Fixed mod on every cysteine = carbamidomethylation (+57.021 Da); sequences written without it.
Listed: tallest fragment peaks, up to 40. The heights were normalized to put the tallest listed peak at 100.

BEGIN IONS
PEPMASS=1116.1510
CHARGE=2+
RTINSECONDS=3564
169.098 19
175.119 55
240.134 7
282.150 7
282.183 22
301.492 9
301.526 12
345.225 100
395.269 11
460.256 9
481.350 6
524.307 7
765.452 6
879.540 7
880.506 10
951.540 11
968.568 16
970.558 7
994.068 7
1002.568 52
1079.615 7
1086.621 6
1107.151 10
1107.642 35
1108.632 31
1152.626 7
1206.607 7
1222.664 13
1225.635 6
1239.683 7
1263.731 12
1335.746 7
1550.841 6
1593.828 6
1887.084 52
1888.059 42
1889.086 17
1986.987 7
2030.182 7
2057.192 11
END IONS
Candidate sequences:
1) KVPALIEQLAAEAPARIDAVR, probability 90%
Modifications: none
Error: +3.4 ppm
Explained intensity: 75%
Residues whose order the peaks leave open: K1-V2, P3-Q8, A10-E12, A13-I17, A19-V20
Annotated peaks: y(1) at 175.119; y(3) at 345.225; y(4) at 460.256; y(9) at 968.568; y(12) at 1239.683; y(19)(2+) at 1002.568; b(8) at 879.540; b(12) at 1263.731; b(18) at 1887.084; b(20) at 2057.192; y(8)-17 at 880.506; y(9)-17 at 951.540; y(10)-18 at 1079.615; y(12)-17 at 1222.664; y(13)-17 at 1335.746; y(18)-18 at 1889.086; y(19)-17(2+) at 994.068; b(19)-18(2+) at 970.558; prec-18(2+) at 1107.151; prec-17(2+) at 1107.642; PA internal at 169.098; APA internal at 240.134; PAL internal at 282.183; PALI internal at 395.269; PALIE internal at 524.307

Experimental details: Taxon: Streptomyces peucetius subsp. caesius. Digestion protease: trypsin. The instrument was Q Exactive HF, and the fragmentation method was HCD.